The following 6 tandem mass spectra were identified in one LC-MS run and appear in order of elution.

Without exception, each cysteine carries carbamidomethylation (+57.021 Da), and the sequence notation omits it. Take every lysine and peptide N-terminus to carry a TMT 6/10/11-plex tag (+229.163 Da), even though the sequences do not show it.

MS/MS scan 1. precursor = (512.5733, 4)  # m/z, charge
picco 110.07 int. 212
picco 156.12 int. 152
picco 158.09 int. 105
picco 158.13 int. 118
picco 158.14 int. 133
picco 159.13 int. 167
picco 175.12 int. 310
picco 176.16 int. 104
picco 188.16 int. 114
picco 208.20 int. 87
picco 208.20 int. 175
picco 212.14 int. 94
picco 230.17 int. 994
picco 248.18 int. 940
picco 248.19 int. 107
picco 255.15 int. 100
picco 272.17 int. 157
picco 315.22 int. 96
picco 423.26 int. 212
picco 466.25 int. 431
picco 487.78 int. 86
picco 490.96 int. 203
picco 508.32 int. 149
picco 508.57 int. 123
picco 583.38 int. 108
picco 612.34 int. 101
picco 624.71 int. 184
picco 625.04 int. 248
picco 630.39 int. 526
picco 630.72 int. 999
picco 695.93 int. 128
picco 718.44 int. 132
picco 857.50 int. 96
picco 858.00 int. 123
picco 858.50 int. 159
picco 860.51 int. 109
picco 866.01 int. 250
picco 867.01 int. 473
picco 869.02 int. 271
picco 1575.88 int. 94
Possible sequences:
1. KKEESEKPR (0.90)
Mods: only the fixed ones; Error: +1.6 ppm; Bond coverage: 5 of 8; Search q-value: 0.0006; Measured neutral mass: 2046.264 Da
Fragment ions: y1-17 158.09, y1 175.12, intact tag 230.17, y2-17 255.15, y2 272.17, y3^2 315.22, y5^2 423.26, y6^2 487.78, prec-17^4 508.32, prec-17^4 isotope 508.57

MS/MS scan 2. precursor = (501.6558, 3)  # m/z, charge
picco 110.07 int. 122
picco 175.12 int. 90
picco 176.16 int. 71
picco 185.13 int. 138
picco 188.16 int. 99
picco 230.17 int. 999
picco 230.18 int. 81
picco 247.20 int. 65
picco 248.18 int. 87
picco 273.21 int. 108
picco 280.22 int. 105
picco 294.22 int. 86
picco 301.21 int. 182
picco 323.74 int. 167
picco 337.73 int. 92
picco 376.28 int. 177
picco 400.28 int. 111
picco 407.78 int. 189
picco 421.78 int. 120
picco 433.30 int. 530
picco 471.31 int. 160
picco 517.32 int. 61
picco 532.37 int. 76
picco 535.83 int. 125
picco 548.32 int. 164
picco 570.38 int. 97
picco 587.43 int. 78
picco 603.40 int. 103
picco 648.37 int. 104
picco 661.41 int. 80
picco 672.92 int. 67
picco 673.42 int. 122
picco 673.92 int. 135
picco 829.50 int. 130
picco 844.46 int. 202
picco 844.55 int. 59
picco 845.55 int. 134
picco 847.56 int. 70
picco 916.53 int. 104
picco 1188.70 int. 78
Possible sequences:
1. KSPALDGK (0.99)
Mods: only the fixed ones; Error: +1.3 ppm; Bond coverage: 6 of 7; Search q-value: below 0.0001; Measured neutral mass: 1501.946 Da
Fragment ions: intact tag 230.17, b1^2 294.22, b2^2 337.73, y1 376.28, b4^2 421.78, y2 433.30, b6^2 535.83, y3 548.32, b1 587.43, y4 661.41, y6 829.50, y7 916.53

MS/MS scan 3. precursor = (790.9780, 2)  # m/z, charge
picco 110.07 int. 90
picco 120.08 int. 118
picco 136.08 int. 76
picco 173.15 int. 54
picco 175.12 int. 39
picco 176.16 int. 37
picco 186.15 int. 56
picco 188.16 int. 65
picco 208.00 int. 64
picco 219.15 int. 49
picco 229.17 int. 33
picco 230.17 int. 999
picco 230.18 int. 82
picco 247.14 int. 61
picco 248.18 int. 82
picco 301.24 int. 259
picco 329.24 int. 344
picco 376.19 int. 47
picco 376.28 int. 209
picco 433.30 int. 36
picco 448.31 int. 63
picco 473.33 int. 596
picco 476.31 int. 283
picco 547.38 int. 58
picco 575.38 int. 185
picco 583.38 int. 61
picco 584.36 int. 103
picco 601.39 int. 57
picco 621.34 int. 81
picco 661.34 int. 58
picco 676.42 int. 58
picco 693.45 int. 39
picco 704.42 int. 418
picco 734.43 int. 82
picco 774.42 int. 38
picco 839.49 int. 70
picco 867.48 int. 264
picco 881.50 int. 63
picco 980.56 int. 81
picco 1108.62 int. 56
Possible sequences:
1. VFVEYIQPK (0.99)
Mods: only the fixed ones; Error: +2.2 ppm; Bond coverage: 8 of 8; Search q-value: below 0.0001; Measured neutral mass: 1579.941 Da
Fragment ions: Imm-F 120.08, Imm-Y 136.08, int FV-28 219.15, intact tag 230.17, int FV 247.14, a1 301.24, b1 329.24, int FVE 376.19, y1 376.28, a2 448.31, y2 473.33, b2 476.31, a3 547.38, b3 575.38, y3-18 583.38, y3-17 584.36, y3 601.39, a4 676.42, b4 704.42, a5 839.49, b5 867.48, b6 980.56, b7 1108.62

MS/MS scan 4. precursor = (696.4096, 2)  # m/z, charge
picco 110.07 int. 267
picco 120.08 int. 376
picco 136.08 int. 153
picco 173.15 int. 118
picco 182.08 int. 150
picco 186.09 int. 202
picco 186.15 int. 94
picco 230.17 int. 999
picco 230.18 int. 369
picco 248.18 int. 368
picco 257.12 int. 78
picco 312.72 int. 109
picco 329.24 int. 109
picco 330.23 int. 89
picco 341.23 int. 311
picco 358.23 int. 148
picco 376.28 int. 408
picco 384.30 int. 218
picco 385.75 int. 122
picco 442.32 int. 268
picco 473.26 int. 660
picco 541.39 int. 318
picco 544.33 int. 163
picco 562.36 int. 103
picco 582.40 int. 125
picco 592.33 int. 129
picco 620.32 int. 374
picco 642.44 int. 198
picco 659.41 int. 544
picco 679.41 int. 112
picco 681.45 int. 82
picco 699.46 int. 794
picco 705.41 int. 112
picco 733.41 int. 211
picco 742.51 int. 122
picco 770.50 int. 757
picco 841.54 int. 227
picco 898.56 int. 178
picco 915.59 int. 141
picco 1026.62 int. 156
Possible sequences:
1. QDFLPWK (0.99)
Mods: only the fixed ones; Error: +2.3 ppm; Bond coverage: 6 of 6; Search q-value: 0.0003; Measured neutral mass: 1390.805 Da
Fragment ions: Imm-F 120.08, intact tag 230.17, a1 330.23, b1 358.23, y1 376.28, b2 473.26, y2 562.36, a3 592.33, b3 620.32, y3 659.41, a4 705.41, b4 733.41

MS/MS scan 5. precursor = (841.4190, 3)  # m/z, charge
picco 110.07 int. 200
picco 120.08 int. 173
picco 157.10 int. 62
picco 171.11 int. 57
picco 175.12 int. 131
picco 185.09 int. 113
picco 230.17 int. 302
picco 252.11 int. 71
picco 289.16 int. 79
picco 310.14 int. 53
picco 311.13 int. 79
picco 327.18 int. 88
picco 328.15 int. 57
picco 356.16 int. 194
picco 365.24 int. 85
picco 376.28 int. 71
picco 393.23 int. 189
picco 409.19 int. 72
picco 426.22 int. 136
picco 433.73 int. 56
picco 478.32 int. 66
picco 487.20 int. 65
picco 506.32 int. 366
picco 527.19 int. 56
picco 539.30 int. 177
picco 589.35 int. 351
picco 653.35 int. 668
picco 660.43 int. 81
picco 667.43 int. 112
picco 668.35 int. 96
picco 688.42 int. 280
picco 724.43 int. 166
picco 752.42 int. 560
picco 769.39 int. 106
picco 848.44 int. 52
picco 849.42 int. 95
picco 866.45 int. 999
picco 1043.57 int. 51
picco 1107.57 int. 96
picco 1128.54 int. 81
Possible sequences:
1. YIM(ox)VPSGNMGVFDPTEIHNR (0.99)
Mods: oxidation on M3; Error: +2.2 ppm; Bond coverage: 13 of 19; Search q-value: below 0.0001; Measured neutral mass: 2521.235 Da
Fragment ions: Imm-H 110.07, Imm-F 120.08, int GV 157.10, y1 175.12, int PS 185.09, intact tag 230.17, int HN 252.11, y2 289.16, int PTE-18 310.14, int PTE 328.15, int PSGN 356.16, a1 365.24, b1 393.23, y3-17 409.19, y3 426.22, y7^2 433.73, a2 478.32, int PSGNM 487.20, b2 506.32, y4 539.30, b3-64 589.35, b3 653.35, y5 668.35, b4-64 688.42, a4 724.43, b4 752.42, y6 769.39, y7-18 848.44, y7-17 849.42, y7 866.45, b8-64 1043.57, b8 1107.57, y9 1128.54

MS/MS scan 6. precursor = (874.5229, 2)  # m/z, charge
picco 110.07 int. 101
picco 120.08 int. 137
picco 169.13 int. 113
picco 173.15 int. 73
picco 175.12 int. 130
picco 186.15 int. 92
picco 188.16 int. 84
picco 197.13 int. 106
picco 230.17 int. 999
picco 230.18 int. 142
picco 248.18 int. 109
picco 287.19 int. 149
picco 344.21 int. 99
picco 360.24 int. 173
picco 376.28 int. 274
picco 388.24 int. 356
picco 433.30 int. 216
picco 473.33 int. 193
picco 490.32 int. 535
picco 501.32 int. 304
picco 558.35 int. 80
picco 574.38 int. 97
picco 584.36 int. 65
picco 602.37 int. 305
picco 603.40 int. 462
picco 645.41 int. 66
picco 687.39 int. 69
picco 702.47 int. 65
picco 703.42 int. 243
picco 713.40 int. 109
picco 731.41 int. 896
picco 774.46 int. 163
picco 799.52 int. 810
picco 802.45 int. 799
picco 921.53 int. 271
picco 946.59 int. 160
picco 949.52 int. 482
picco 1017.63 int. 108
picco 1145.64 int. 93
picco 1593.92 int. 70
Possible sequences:
1. GTLTEAFPVLGGK (0.99)
Mods: only the fixed ones; Error: +1.5 ppm; Bond coverage: 12 of 12; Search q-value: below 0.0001; Measured neutral mass: 1747.031 Da
Fragment ions: Imm-F 120.08, int PV-28 169.13, int PV 197.13, intact tag 230.17, b1 287.19, a2 360.24, y1 376.28, b2 388.24, y2 433.30, a3 473.33, y3 490.32, b3 501.32, a4 574.38, b4-18 584.36, b4 602.37, y4 603.40, y5 702.47, a5 703.42, b5-18 713.40, b5 731.41, a6 774.46, y6 799.52, b6 802.45, a7 921.53, y7 946.59, b7 949.52, y8 1017.63, b9 1145.64

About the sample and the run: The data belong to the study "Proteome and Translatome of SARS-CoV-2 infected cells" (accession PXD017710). This sample is of Homo sapiens origin. Experimental condition: run type: fraction series; material: cells; fraction: 6. Protease used: trypsin. How were the spectra acquired? On Q Exactive HF, using HCD.